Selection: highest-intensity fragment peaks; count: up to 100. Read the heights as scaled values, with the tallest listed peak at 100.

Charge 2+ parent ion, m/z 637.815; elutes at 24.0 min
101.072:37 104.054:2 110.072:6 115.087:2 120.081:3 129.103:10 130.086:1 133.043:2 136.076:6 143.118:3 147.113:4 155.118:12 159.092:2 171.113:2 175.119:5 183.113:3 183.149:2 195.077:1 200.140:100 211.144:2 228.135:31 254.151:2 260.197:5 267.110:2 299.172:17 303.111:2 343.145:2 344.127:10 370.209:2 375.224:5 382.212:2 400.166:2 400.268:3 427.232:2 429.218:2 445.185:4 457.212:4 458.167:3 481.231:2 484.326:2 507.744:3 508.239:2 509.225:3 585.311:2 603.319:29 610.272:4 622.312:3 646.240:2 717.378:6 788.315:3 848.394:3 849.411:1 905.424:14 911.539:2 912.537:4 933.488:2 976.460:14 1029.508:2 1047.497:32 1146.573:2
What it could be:
1) (+57.02)-AVAAGMNPMDLK [fairly high, 85%]
PTMs: carbamidomethylation on the N-terminus
Elemental formula: C53H91N15O17S2
Theoretical neutral mass: 1273.6159 Da
Intensity explained: 77%
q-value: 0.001
Neutral mass: 1273.615 Da
Interpreted peaks:
101.072 → a1
104.054 → Imm-M
129.103 → y1-H2O
130.086 → y1-NH3
143.118 → VA-CO internal
147.113 → y1
171.113 → VA internal
200.140 → a2
228.135 → b2
260.197 → y2
299.172 → b3
303.111 → GMN internal
343.145 → MNP internal
344.127 → PMD internal
370.209 → b4
375.224 → y3
400.166 → GMNP internal
427.232 → b5
457.212 → PMDL internal
585.311 → y5-H2O
603.319 → y5
848.394 → y7
905.424 → y8
976.460 → y9
1047.497 → y10
1146.573 → y11

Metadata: The protein sample was treated with trypsin for digestion. Fragmentation by HCD; spectra measured on Q Exactive.